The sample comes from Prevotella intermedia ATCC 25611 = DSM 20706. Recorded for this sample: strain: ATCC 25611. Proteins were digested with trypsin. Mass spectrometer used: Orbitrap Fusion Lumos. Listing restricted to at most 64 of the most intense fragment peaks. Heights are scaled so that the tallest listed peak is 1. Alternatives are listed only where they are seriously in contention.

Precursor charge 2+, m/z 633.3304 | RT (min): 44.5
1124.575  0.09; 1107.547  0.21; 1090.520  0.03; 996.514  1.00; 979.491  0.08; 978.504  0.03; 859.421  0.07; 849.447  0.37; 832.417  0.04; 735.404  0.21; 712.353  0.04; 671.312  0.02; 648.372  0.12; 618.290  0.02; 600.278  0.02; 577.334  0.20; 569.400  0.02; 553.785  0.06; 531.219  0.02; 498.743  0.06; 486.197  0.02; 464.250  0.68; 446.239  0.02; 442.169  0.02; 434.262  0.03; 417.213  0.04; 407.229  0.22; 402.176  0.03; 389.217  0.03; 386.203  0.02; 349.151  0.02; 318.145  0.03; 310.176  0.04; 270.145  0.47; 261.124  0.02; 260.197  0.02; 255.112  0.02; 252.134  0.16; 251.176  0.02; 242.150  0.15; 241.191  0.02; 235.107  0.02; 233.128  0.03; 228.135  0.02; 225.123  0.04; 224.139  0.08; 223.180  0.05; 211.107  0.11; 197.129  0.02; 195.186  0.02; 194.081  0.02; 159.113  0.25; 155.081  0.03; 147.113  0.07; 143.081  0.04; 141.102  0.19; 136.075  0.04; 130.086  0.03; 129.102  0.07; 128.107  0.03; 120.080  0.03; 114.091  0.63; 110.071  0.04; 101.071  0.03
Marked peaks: y1 +K = 147.113; y2 +Y = 310.176; y3 +P = 407.229; y4 +G = 464.250; y5 +I = 577.334; y6 +A = 648.372; y7 +S = 735.404; y8 +N = 849.447; y9 +F = 996.514; y10 +Q = 1124.575; b2 +(ac)-VQ = 270.145; b3 +F = 417.213; b5 +NS = 618.290; y1-H2O = 129.102; y1-NH3 = 130.086; y4-H2O = 446.239; y8-NH3 = 832.417; y9-H2O = 978.504; y9-NH3 = 979.491; y10-NH3 = 1107.547; y10-H2O²⁺ = 553.785; b2-H2O = 252.134; b5-H2O = 600.278; b6-H2O = 671.312; a1 = 114.091; a2 = 242.150; a3 = 389.217; internal GP = 155.081; internal PY-CO = 233.128; internal PY = 261.124; internal GPY = 318.145; internal FNS = 349.151; internal NSAI = 386.203; imm Q = 101.071; imm F = 120.080; imm Y = 136.075
Sequence: (ac)-VQFNSAIGPYK, 85%; else another sequence or form, 15%
Modified residues: acetylation on the N-terminus | Chemical formula: C59H88N14O17 | Precursor error: +0.8 ppm | Matched intensity: 80% | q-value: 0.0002 | Neutral mass: 1264.646 Da | Residues the ladder does not order: none